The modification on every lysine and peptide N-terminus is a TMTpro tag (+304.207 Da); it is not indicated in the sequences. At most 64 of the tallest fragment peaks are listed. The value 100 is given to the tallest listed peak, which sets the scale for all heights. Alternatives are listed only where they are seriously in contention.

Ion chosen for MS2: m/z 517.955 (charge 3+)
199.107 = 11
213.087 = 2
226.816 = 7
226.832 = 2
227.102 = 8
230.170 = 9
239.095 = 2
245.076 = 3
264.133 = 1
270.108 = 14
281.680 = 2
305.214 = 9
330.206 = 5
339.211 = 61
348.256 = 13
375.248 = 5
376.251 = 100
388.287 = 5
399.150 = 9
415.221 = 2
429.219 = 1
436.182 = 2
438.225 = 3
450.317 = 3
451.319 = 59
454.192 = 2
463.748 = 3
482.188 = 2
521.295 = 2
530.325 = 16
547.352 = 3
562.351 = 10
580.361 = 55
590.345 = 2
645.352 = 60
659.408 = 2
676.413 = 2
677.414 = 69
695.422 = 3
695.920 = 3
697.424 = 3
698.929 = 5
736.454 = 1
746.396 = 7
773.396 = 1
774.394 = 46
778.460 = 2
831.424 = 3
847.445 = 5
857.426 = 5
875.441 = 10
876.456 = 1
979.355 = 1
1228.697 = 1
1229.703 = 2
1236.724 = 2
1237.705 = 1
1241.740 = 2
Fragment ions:
199.107 → internal TP
227.102 → internal PE
245.076 → internal DE
270.108 → internal PGD
281.680 → y2-H2O^2
305.214 → whole tag
330.206 → y3-H2O^2
339.211 → y3^2
348.256 → a1
376.251 → b1
399.150 → internal PGDE
451.319 → y1
530.325 → b3
562.351 → y2-H2O
580.361 → y2
645.352 → b4
659.408 → y3-H2O
677.414 → y3
746.396 → a5
774.394 → b5
778.460 → y4
847.445 → a6
857.426 → b6-H2O
875.441 → b6
Suggested sequence: APGDETPEK (0.99)
Modifications: only the fixed ones | Chemical formula: C55[13C]14H112N12[15N]4O23 | Calculated mass: 1550.8437 Da | Share of listed intensity explained: 86% | Bond coverage: 7 of 8 | Precursor neutral mass: 1550.843 Da | Order not shown by the fragments: P2-G3

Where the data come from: Digestion protease: trypsin. Spectra from Orbitrap Fusion Lumos.